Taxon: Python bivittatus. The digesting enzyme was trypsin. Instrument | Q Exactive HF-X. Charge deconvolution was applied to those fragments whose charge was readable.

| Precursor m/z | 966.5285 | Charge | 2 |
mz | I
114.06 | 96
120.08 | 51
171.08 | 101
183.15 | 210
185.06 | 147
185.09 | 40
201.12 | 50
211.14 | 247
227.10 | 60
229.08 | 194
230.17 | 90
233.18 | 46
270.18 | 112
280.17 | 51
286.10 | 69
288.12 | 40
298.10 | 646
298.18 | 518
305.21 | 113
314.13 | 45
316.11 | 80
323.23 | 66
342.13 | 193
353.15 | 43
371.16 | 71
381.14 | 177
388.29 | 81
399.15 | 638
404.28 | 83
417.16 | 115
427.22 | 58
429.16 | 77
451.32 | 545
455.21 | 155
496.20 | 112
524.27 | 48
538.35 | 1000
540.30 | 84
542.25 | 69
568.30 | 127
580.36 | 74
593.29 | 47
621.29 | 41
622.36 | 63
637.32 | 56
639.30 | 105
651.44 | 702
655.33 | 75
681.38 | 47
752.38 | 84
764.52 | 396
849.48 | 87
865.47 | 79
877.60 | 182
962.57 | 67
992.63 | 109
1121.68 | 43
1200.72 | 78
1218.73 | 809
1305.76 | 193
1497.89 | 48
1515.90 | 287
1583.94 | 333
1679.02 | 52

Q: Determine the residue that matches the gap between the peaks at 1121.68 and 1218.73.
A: The separation is 97.05, consistent with proline (P) at residue mass 97.05.

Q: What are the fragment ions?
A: b1 114.06; internal PL-CO 183.15; internal SP 185.09; internal LS 201.12; internal PL 211.14; internal PE 227.10; b2 229.08; internal PLS-H2O 280.17; a3 288.12; b3-H2O 298.10; internal PLS 298.18; cleaved tag 305.21; internal SPE 314.13; b3 316.11; internal PED 342.13; b4-H2O 399.15; b4 417.16; internal LSPE 427.22; internal SPED 429.16; y1 451.32; internal PEDL 455.21; b5-H2O 496.20; internal PLSPE 524.27; y2 538.35; internal PEDLL 568.30; internal PLSPED 639.30; y3 651.44; internal PEDLLL 681.38; y4 764.52; y5 877.60; y6 992.63; y7 1121.68; y8-H2O 1200.72; y8 1218.73; y9 1305.76; y11-H2O 1497.89; y11 1515.90

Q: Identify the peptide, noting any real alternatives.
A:
#1 [Acetyl]-ADSTPLSPEDLLLSK[TMTpro] (prob. 0.99)

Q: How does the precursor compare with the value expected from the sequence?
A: Compared with the calculated m/z (966.5285), the error amounts to 0.0 ppm.

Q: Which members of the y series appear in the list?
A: y1, y2, y3, y4, y5, y6, y7, y8, y9 and y11.